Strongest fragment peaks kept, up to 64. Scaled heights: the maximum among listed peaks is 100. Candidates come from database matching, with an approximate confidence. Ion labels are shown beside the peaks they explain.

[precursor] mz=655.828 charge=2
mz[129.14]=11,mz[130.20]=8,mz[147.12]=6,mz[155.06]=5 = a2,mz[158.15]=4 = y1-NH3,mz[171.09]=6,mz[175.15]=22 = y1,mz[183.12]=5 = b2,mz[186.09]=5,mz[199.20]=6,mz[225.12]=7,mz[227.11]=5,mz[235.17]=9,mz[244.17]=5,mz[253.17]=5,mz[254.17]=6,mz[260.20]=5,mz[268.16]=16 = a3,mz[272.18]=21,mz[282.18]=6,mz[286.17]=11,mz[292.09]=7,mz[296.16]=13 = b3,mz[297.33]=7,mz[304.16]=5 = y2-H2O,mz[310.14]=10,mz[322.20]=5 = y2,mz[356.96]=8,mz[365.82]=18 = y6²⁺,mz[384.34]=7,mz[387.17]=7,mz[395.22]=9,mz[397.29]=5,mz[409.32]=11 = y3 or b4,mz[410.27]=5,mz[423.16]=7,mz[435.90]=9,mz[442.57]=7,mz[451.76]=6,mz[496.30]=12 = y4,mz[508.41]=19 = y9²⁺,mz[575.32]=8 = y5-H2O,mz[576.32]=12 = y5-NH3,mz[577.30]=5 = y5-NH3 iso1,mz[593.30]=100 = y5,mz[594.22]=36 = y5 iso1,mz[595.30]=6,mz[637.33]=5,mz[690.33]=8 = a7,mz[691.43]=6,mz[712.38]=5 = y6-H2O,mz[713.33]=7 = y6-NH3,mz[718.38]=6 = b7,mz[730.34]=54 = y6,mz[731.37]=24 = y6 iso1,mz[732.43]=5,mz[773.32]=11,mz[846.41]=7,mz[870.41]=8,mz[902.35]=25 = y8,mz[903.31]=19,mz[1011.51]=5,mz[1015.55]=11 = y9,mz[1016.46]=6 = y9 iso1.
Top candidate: [Ammonia-loss]-QAILGDHPSSFR
How sure: 0.99
Alternative assignments: none
Share of listed intensity explained: 61%
Backbone bonds with an ion: 8 of 11
From protein: Heterogeneous nuclear ribonucleoprotein L-like (Hnrnpll, Q921F4)
Residues: 325-336
Protein's organism: Mus musculus
Neutral mass: 1309.641 Da

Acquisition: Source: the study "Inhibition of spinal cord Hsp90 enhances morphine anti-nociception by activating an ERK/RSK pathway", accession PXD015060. The sample under study is from Mus musculus. The sample: material: spinal cord lysate; extract: SDS-PAGE gel slice, in-gel trypsin digest. The instrument in this experiment was Orbitrap Fusion Lumos. Fragments were measured at unit resolution, so match them within 0.5 m/z.